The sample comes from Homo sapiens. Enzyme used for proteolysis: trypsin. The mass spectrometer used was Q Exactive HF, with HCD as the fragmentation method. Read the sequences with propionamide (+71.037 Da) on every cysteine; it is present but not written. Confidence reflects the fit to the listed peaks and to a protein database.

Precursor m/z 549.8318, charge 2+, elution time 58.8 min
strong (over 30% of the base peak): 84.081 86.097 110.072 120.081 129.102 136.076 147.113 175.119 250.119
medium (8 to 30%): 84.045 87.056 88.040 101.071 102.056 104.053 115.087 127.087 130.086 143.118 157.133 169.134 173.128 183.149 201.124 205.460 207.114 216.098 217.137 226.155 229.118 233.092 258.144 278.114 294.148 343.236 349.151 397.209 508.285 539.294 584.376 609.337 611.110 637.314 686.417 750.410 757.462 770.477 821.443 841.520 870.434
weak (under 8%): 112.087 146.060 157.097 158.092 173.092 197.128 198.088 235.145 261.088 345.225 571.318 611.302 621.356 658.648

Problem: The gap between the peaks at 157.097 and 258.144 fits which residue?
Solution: The residue matching the gap of 101.047 is threonine (T), residue mass 101.048.

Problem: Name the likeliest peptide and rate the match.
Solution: VGTASVLQPVK
Assignment confidence: confident, 99%

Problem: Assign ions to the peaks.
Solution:
  84.05 Q-NH3 immonium
  84.08 K-NH3 immonium
  86.10 L/I immonium
  101.07 Q immonium
  129.10 a2
  130.09 y1-NH3
  147.11 y1
  157.10 b2
  258.14 b3
  343.24 y3
  584.38 y5
  770.48 y7
  841.52 y8

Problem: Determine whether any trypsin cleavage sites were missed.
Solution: Zero missed sites.